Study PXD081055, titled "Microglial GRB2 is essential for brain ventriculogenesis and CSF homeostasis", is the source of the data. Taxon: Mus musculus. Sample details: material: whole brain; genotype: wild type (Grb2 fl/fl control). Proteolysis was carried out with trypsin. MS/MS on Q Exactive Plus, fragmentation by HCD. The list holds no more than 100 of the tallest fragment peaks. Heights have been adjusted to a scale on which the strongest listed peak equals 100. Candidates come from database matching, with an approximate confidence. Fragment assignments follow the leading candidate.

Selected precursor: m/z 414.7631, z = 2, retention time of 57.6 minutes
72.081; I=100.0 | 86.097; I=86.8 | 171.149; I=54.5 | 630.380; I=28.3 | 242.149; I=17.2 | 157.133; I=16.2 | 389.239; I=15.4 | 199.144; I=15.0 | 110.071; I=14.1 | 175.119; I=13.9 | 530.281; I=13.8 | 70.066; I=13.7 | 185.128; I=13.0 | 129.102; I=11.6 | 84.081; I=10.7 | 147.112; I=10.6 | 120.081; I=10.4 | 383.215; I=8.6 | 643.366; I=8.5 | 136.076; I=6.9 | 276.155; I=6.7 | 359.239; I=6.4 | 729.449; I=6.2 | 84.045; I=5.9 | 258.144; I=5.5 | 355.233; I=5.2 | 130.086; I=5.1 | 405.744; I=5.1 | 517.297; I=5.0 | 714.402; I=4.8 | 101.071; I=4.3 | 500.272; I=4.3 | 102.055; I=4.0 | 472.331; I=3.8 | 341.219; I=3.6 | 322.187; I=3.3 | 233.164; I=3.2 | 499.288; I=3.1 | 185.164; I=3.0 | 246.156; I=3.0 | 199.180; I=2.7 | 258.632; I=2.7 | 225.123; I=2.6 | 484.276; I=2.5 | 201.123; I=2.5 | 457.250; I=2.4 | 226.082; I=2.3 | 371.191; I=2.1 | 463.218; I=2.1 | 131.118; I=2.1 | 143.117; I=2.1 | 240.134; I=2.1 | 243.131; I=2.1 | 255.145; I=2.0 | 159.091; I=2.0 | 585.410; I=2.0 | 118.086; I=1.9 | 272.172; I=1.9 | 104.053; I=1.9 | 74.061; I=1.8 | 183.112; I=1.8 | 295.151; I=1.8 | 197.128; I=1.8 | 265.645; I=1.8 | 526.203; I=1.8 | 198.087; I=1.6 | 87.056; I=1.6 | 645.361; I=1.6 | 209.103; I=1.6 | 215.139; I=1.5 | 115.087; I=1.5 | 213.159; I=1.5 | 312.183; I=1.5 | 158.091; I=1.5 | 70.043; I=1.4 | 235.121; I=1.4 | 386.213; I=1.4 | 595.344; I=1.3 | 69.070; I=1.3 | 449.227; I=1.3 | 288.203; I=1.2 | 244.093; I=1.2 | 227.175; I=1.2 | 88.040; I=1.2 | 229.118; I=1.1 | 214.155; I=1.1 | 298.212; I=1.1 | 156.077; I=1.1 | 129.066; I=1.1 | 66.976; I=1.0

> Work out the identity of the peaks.
147.112 (y1); 276.155 (y2); 389.239 (y3); 517.297 (y4); 630.380 (y5); 729.449 (y6); 199.144 (b2); 129.102 (y1-H2O); 130.086 (y1-NH3); 258.144 (y2-H2O); 499.288 (y4-H2O); 500.272 (y4-NH3); 171.149 (a2); 185.164 (int(VL-CO)); 213.159 (int(VL)); 214.155 (int(LQ-CO)); 242.149 (int(LQ)); 341.219 (int(VLQ)); 355.233 (int(LQL)); 371.191 (int(QLE)); 484.276 (int(LQLE)); 72.081 (imm V); 84.045 (imm E-H2O); 84.081 (imm K-NH3); 86.097 (imm L/I); 101.071 (imm Q); 102.055 (imm E)

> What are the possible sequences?
VVLQLEK (confidence 99%)

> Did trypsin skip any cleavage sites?
The peptide contains none.

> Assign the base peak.
At m/z 72.081 the ion is imm V, which denotes the immonium ion of valine.

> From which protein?
Inositol polyphosphate-5-phosphatase A (Inpp5a, Q7TNC9), residues 277 to 283 (shared; other genes: 1).